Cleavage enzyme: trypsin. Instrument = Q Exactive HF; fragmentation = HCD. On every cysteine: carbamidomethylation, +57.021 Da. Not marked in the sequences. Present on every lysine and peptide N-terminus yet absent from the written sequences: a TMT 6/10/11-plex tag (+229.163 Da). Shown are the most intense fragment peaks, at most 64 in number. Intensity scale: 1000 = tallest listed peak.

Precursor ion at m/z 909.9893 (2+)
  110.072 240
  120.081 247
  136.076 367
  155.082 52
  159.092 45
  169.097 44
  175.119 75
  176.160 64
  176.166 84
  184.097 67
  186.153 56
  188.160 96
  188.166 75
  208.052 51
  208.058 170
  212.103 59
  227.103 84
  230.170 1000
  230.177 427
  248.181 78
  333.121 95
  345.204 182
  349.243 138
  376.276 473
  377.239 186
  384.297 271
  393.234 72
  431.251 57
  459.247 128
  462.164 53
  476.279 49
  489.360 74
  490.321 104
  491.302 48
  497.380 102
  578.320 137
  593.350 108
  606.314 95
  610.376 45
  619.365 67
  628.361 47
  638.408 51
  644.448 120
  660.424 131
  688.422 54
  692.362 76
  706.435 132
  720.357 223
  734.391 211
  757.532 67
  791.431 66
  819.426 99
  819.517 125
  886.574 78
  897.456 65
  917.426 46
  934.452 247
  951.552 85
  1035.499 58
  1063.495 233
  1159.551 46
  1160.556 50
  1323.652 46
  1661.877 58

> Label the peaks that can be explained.
120.08	imm(F)
136.08	imm(Y)
230.17	cleaved tag
349.24	a1
376.28	y1
377.24	b1
489.36	y2
490.32	b2
619.37	b3
660.42	y4
734.39	b4
897.46	b5
1159.55	b7
1160.56	b7 M+1

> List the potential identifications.
1. FLQ[Deamidated]DYFDGNLK - 0.98

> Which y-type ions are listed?
y1, y2 and y4.

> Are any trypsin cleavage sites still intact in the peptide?
Zero.

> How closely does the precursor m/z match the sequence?
We calculate m/z 909.9875, so the error is +1.9 ppm.

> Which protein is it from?
Protein disulfide-isomerase A3 (PDIA3, P30101), residues 352 to 362.